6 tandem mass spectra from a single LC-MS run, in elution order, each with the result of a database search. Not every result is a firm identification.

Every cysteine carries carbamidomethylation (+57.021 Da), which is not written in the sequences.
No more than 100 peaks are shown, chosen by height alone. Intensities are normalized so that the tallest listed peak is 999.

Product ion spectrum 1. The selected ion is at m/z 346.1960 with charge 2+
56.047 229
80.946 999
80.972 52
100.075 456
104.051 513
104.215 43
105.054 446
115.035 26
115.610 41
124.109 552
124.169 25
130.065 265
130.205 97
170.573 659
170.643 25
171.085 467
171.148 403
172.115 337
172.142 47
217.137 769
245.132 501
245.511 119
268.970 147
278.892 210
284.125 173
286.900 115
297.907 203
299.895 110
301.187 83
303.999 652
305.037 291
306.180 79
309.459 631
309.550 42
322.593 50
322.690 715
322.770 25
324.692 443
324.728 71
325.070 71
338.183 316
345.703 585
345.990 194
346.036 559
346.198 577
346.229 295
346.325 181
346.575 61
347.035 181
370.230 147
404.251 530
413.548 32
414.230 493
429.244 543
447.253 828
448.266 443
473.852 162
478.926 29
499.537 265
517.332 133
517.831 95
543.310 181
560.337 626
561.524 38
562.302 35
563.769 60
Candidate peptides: unknown

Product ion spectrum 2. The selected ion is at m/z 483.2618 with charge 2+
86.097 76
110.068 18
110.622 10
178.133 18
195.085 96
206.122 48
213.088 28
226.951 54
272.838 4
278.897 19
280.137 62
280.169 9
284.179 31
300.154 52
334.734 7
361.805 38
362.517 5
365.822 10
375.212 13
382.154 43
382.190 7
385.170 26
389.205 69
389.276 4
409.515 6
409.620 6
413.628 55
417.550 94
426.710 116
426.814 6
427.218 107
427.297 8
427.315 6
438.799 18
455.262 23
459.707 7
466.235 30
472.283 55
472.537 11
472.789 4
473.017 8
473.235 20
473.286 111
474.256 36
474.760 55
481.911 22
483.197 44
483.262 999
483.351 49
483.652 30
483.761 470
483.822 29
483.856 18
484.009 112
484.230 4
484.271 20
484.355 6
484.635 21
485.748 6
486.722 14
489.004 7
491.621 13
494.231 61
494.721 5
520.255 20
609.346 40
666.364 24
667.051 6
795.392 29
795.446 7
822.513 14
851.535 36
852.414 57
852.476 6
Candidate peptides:
- LGEGHPVTR, probability 55%
Fragment matches: 86.097 = L/I immonium, 110.068 = H immonium, 300.154 = b(3), 389.205 = y(7)-18^2, 426.710 = y(8)^2, 455.262 = y(4)-17, 466.235 = a(5), 472.283 = y(4), 474.256 = precursor-18^2, 483.262 = precursor^2, 483.761 = precursor^2+i, 494.231 = b(5), 609.346 = y(5), 666.364 = y(6), 795.392 = y(7), 852.414 = y(8)

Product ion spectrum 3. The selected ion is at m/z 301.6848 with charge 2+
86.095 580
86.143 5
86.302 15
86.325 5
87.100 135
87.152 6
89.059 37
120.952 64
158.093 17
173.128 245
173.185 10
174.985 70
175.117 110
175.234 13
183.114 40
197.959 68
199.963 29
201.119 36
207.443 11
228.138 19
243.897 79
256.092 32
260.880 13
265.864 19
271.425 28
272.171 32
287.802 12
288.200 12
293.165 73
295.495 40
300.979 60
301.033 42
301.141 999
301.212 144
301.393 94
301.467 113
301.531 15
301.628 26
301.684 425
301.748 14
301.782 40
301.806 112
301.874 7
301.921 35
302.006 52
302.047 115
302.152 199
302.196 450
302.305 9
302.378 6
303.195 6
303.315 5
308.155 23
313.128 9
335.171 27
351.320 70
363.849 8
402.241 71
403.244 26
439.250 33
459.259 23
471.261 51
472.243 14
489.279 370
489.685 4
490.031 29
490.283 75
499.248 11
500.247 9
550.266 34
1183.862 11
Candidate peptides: no confident match

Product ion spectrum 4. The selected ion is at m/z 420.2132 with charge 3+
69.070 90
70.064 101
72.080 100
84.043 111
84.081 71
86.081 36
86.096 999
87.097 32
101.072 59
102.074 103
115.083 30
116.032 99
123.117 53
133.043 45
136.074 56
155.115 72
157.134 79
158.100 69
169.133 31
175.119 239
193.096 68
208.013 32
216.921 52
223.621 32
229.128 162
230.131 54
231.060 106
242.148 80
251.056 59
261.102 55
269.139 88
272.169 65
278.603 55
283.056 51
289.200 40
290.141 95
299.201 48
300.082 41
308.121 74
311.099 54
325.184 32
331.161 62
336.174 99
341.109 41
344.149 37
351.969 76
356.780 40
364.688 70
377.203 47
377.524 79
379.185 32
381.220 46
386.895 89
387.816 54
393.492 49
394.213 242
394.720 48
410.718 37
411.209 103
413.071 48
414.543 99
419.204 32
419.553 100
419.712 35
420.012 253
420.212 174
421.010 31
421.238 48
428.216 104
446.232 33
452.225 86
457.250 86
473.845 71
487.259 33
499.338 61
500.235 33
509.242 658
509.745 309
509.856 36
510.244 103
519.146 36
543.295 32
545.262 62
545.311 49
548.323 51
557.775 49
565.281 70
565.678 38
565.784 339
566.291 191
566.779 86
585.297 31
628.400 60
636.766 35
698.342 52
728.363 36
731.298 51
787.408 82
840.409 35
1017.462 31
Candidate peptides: none found

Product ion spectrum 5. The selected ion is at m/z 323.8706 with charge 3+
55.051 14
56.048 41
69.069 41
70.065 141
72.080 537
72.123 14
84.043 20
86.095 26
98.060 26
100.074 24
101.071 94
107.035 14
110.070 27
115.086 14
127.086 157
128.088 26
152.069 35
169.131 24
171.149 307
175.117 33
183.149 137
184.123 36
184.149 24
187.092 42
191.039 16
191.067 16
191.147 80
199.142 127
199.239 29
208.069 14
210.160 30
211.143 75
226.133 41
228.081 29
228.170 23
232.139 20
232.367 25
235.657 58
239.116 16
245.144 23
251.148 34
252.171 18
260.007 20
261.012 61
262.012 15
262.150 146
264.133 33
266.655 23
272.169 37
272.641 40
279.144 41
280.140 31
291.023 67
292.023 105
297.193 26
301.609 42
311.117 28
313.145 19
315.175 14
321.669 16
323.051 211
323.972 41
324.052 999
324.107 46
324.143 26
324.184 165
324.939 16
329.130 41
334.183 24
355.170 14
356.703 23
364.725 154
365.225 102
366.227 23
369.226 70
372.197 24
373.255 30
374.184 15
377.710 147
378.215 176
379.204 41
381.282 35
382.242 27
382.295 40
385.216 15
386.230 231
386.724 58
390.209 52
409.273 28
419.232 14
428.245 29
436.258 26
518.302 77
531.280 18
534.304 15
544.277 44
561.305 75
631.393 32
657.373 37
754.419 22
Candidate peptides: no peptide assigned

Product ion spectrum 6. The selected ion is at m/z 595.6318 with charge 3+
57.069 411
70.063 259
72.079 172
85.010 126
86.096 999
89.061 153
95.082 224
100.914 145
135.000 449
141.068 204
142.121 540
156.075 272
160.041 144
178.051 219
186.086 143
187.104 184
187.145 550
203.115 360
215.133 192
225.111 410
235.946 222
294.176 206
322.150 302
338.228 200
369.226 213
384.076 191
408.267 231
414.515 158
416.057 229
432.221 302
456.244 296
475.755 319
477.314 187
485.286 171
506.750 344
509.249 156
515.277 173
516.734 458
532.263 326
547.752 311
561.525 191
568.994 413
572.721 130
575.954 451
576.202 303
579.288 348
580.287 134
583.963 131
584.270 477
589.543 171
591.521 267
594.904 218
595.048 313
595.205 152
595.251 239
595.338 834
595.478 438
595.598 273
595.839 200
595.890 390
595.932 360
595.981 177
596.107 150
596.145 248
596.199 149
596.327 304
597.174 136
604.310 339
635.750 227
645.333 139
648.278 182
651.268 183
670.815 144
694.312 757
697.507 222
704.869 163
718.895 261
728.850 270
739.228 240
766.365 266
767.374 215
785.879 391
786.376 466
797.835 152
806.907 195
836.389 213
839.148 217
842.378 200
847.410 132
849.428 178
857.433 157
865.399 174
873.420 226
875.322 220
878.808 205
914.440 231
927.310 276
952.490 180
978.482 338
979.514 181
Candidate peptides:
- LTPDHVSDLLDFAADR, probability 80%
Fragment matches: 70.063 = P immonium, 72.079 = V immonium, 86.096 = L/I immonium, 187.145 = a(2), 294.176 = b(3)-18, 432.221 = y(4), 509.249 = y(9)-18^2, 579.288 = y(5), 580.287 = y(5)+i, 645.333 = b(6)-18, 651.268 = internal-PDHVSD, 694.312 = y(6), 728.850 = y(13)-17^2, 785.879 = y(14)^2, 786.376 = y(14)^2+i, 836.389 = y(15)^2, 847.410 = b(8)-18, 865.399 = b(8), 978.482 = b(9)

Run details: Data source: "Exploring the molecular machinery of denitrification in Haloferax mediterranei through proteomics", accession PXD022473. The material is from Haloferax mediterranei ATCC 33500. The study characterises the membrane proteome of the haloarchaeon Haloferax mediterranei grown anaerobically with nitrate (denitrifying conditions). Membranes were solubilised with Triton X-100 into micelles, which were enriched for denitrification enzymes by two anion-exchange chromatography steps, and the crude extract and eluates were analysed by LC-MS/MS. Conditions of this sample: strain: R-4 (ATCC 33500); material: membrane fraction (detergent micelles); genotype: wild type; treatment: anaerobic with 50 mM nitrate (denitrifying); time: 6 days anaerobic incubation; medium: 20% salt water with 0.5% yeast extract; extract: Triton X-100 solubilised membrane proteins; method: reversed-phase peptide LC, positive ESI QTOF, Auto MS/MS. Proteins were digested with trypsin. The spectra were recorded with CID fragmentation.